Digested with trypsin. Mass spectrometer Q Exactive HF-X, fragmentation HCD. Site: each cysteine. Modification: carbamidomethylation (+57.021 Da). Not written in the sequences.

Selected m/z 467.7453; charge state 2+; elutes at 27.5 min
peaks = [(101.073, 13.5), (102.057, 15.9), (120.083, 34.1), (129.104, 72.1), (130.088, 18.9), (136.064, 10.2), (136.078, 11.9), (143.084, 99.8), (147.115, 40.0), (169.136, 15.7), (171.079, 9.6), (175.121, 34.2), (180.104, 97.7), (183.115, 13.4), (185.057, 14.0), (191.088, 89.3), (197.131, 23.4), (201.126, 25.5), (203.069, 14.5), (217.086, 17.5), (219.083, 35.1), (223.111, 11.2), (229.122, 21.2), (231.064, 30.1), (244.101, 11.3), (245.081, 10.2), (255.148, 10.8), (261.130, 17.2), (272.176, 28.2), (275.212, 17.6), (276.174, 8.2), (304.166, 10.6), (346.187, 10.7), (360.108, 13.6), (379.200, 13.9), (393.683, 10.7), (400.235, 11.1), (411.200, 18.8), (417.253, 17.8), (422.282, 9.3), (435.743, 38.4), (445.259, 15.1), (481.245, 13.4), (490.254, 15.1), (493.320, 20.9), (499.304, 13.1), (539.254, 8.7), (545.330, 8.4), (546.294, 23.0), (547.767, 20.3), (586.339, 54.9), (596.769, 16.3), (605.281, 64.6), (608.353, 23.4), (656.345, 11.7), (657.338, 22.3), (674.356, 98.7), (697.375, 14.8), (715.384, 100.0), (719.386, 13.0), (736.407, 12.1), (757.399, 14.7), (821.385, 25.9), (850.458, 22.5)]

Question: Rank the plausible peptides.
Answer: LM(ox)QEIER
P(correct): 0.99

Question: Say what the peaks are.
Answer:
  175.12 y1+
  304.17 y2+
  417.25 y3+
  546.29 y4+
  674.36 y5+
  821.39 y6+
  411.20 y6++
  261.13 b2+
  656.35 y5-H2O+
  757.40 y6-CH4SO+
  379.20 y6-CH4SO++
  197.13 b2-CH4SO+
  435.74 precursor-CH4SO++
  101.07 Imm-Q
  102.06 Imm-E
Probable co-eluting peptide: SMESVQPR (2+), giving b2+ 219.08, y2+ 272.18, y3+ 400.24, y4+ 499.30, y5+ 586.34, y6+ 715.38